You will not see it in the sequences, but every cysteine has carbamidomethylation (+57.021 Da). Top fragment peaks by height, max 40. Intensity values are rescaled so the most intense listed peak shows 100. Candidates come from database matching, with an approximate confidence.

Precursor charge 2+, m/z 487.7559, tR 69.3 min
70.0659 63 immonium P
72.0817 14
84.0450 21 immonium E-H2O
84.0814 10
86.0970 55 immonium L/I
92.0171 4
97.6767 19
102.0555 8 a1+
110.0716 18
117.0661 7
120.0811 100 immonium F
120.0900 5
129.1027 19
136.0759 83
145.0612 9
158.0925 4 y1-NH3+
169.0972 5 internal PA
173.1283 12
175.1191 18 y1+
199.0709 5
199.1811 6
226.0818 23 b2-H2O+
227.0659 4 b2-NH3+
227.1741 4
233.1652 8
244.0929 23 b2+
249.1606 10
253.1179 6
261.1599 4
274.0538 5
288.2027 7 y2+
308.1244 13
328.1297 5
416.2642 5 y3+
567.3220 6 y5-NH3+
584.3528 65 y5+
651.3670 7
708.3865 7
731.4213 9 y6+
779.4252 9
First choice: ENFPAQLR (confidence 99%)
Error: -0.9 ppm
Cleavages seen: 5 of 7
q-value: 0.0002
From protein: DUF4139 domain-containing protein (LtaPh_3010400, A0A640KT96)
Location: 384-391
Organism: Leishmania tarentolae
Precursor neutral mass: 973.497 Da
Order not fixed by the main ion series: E1-N2, P4-A5

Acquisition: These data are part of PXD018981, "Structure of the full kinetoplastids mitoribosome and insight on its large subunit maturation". The study covers Leishmania tarentolae and Trypanosoma cruzi cruzi. Peptides were produced with trypsin as the protease. Acquired on Q Exactive with HCD.